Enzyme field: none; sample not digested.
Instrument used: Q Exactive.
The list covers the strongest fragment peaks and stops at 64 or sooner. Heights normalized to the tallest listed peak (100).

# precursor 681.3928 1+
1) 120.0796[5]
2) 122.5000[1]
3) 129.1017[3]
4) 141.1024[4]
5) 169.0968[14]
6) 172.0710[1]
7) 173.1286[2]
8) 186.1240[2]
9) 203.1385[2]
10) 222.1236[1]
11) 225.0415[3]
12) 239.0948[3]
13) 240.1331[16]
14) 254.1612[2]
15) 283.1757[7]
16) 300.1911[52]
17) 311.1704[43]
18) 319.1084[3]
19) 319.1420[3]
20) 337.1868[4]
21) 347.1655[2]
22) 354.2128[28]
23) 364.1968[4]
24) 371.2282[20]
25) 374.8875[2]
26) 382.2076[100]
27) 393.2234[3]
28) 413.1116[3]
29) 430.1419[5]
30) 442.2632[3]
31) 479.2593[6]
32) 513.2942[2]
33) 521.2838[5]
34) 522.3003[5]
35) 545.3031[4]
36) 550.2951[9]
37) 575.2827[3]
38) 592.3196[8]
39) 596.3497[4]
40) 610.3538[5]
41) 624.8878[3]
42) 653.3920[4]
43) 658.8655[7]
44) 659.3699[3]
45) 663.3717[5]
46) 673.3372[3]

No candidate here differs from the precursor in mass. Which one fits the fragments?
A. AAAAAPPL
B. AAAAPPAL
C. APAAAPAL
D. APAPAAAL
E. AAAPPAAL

Option C: APAAAPAL.

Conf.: secure, 99%
Explained peaks: 141.1024 (a2), 169.0968 (b2), 203.1385 (y2), 240.1331 (b3), 283.1757 (a4), 300.1911 (y3), 311.1704 (b4), 354.2128 (a5), 364.1968 (b5-H2O), 371.2282 (y4), 382.2076 (b5), 442.2632 (y5), 479.2593 (b6), 522.3003 (a7), 550.2951 (b7), 610.3538 (y7)